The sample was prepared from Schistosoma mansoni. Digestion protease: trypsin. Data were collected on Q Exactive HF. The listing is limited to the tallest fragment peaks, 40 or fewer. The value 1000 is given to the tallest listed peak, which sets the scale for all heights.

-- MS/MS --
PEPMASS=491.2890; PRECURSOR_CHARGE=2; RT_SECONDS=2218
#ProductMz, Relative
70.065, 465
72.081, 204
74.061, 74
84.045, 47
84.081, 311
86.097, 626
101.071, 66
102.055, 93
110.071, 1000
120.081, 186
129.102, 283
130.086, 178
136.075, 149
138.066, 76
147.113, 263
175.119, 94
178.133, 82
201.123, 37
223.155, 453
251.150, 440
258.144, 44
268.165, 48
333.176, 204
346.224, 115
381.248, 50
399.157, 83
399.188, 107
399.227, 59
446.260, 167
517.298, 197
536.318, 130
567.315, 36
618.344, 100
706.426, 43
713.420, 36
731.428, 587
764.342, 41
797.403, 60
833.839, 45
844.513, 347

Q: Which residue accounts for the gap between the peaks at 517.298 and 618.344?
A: The difference is 101.046, which corresponds to threonine (T), residue mass 101.048.

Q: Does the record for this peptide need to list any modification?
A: No, none to report.

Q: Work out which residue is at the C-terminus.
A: Residue: lysine (K).

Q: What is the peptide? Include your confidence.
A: HLLTALGEK
Conf.: confident

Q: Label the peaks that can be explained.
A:
m/z 74.061: immonium T
m/z 84.045: immonium E-H2O
m/z 84.081: immonium K-NH3
m/z 86.097: immonium L/I
m/z 102.055: immonium E
m/z 110.071: immonium H
m/z 129.102: y1-H2O
m/z 130.086: y1-NH3
m/z 147.113: y1
m/z 223.155: a2
m/z 251.150: b2
m/z 258.144: y2-H2O
m/z 333.176: y3
m/z 346.224: b3-H2O
m/z 446.260: y4
m/z 517.298: y5
m/z 536.318: b5
m/z 618.344: y6
m/z 706.426: b7
m/z 713.420: y7-H2O
m/z 731.428: y7
m/z 844.513: y8

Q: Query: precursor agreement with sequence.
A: m/z (calc) = 491.2900; error = -2.1 ppm.